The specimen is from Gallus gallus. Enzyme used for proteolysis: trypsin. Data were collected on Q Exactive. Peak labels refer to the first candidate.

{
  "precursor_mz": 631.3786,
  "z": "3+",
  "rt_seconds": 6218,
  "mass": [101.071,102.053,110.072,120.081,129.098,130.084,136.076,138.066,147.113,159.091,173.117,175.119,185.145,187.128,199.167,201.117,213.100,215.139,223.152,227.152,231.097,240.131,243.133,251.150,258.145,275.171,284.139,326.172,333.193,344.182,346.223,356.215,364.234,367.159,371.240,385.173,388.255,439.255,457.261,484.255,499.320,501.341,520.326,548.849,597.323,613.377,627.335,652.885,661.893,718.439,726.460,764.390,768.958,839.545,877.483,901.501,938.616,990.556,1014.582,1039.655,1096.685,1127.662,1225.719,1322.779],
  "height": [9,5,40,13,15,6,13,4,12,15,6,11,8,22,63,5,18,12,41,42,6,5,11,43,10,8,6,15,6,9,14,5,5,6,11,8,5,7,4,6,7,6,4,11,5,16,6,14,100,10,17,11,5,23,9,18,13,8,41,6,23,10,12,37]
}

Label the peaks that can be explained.
y1 at 175.119, int GTV at 258.145, int LET-H2O at 326.172, int LET at 344.182, b3 at 356.215, y3 at 371.240, int PEGT at 385.173, b4-H2O at 439.255, b4 at 457.261, y9++ at 520.326, y10++ at 548.849, int PEGTVL at 597.323, y5 at 613.377, y12-H2O++ at 652.885, y12++ at 661.893, y13++ at 718.439, y6 at 726.460, y14++ at 768.958, y7 at 839.545, y8 at 938.616, y9 at 1039.655, y10 at 1096.685, y11 at 1225.719, y12 at 1322.779

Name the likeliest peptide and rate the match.
ILETLPEGTVLLNKPVR
Probability correct: 99%

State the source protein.
Peroxisomal N(1)-acetyl-spermine/spermidine oxidase (PAOX, A0A8V0ZQU7), residues 223 to 239.

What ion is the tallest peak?
m/z 661.893 = y12++; the last 12 residues (PEGTVLLNKPVR), charge 2+.

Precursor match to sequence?
The deviation from the calculated m/z of 631.3787 is -0.1 ppm.

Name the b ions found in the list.
b3 and b4.